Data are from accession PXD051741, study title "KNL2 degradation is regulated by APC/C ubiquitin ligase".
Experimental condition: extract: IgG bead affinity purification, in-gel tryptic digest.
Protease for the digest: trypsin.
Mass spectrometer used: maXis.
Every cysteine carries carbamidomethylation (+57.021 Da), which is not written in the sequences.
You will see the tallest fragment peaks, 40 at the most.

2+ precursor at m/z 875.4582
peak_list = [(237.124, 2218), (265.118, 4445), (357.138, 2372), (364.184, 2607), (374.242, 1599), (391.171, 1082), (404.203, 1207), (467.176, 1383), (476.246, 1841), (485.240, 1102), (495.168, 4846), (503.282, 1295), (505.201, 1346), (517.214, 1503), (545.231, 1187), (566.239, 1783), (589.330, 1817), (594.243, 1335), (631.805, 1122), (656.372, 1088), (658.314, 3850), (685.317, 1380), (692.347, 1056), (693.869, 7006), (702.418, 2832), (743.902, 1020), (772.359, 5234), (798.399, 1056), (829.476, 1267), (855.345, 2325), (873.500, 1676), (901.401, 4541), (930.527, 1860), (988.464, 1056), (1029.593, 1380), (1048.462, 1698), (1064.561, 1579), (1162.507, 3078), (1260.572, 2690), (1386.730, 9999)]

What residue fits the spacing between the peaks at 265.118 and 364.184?
That is a gap of 99.066, so it matches valine (V) (residue mass 99.068).

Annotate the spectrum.
476.246 [y4] | 589.330 [y5 +I] | 702.418 [y6 +L] | 930.527 [y8 +EV] | 1029.593 [y9 +V] | 1386.730 [y12 +PEM] | 693.869 [y12(2+)] | 265.118 [b2 +TY] | 364.184 [b3 +V] | 237.124 [a2]

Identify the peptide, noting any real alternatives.
TYVPEMVEVLIDSVR - near certain

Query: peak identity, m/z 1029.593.
m/z 1029.593 is labelled y9, which refers to the last 9 residues (VEVLIDSVR), charge 1+.

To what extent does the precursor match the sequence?
The m/z should be 875.4582 in theory, so the error is 0.0 ppm.